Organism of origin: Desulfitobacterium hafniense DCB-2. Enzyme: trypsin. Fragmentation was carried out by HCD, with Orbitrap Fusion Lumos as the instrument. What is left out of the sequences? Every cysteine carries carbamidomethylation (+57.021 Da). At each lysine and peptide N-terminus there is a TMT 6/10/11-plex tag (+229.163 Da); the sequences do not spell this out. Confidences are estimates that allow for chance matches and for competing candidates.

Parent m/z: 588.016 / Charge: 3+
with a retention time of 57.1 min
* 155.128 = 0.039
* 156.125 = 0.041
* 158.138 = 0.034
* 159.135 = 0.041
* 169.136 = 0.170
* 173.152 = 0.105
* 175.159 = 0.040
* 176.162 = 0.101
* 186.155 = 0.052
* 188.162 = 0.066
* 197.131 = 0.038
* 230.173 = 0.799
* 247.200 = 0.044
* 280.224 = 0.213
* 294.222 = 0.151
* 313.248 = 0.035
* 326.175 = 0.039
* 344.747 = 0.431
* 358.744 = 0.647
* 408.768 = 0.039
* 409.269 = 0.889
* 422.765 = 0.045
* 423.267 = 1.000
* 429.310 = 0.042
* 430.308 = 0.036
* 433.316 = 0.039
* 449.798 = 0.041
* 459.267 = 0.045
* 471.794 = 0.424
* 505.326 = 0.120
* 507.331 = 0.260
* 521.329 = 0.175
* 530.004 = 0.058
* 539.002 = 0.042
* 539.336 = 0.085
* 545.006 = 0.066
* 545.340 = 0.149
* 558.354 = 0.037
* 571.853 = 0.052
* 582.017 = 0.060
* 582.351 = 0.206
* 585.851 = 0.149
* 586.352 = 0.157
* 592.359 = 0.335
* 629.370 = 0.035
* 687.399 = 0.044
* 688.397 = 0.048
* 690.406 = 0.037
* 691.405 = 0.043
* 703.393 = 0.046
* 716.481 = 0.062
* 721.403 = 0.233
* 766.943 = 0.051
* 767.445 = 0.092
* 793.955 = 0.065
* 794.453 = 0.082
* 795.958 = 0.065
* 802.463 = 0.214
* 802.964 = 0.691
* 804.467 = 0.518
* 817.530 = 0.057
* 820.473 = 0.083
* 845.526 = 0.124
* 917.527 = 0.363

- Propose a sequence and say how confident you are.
    KEEPVESKE - 99%

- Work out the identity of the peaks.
  169.14: internal PV-28
197.13: internal PV
230.17: intact tag
294.22: b1(2+)
326.18: internal EPV
358.74: b2(2+)
423.27: b3(2+)
459.27: y6(2+)
471.79: b4(2+)
505.33: y2
521.33: b5(2+)
582.02: parent-18(3+)
585.85: b6(2+)
586.35: b6(2+) 13C
592.36: y3
629.37: b7(2+)
703.39: y4-18
716.48: b2
721.40: y4
802.46: y5-18
817.53: a3
820.47: y5
845.53: b3
917.53: y6

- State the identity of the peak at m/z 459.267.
  The peak at m/z 459.267 belongs to y6(2+), i.e. the last 6 residues (PVESKE), charge 2+.